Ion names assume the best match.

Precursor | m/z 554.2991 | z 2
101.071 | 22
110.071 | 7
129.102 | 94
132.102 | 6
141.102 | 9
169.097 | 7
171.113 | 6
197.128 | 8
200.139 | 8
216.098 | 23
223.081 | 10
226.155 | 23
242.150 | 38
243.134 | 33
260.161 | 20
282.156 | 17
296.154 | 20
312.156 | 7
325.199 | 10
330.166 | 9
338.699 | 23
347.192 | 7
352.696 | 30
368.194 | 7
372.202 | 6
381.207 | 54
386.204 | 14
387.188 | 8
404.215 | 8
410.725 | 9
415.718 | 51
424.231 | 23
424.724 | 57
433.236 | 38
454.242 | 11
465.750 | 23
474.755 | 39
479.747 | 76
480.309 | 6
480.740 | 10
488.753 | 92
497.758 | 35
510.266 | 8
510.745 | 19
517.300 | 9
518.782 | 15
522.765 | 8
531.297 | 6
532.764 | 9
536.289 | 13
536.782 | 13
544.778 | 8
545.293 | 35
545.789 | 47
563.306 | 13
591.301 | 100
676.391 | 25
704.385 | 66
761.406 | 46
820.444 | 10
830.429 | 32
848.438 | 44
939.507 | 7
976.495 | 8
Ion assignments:
  101.071 imm. Q
  110.071 imm. H
  132.102 y1
  141.102 a2
  169.097 b2
  171.113 internal LG
  216.098 internal SQ
  242.150 y2-H2O
  243.134 y2-NH3
  260.161 y2
  296.154 b5++
  325.199 b3
  330.166 y3-NH3
  347.192 y3
  352.696 b6++
  372.202 b7-H2O++
  381.207 b7++
  386.204 y4-H2O
  387.188 y4-NH3
  404.215 y4
  415.718 b8-H2O++
  424.724 b8++
  454.242 b4
  479.747 b9-H2O++
  488.753 b9++
  510.266 y9-NH3++
  517.300 y5
  518.782 y9++
  545.293 precursor-H2O++
  545.789 precursor-NH3++
  563.306 a5
  591.301 b5
  676.391 a6
  704.385 b6
  761.406 b7
  820.444 a8
  830.429 b8-H2O
  848.438 b8
  939.507 y8
  976.495 b9
Suggested sequence: APREHLGSQL (prob. 0.99)
Molecular formula: C47H78N16O15
Mass error: +0.4 ppm
Explained intensity: 70%
Bond coverage: 9 of 9
From protein: cGMP-inhibited 3',5'-cyclic phosphodiesterase 3A (PDE3A, Q14432)
Protein positions: 266-275
Measured neutral mass: 1106.584 Da
Order not shown by the fragments: none

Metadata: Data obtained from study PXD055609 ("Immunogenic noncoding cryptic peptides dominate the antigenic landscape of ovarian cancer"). The sample under study is from Homo sapiens. The study asks whether HLA class I presents immunogenic cryptic peptides from noncoding genomic regions in ovarian cancer. HLA-I immunopeptidomics combined with RNA sequencing was applied to five metastatic ovarian tumors, and prioritized cryptic peptides were tested for stimulation of autologous CD8+ T cells. Conditions of this sample: clinical group: metastatic ovarian cancer; extract: HLA class I immunopeptidome. Digestion enzyme: none used. Which instrument and fragmentation? Orbitrap Eclipse and HCD.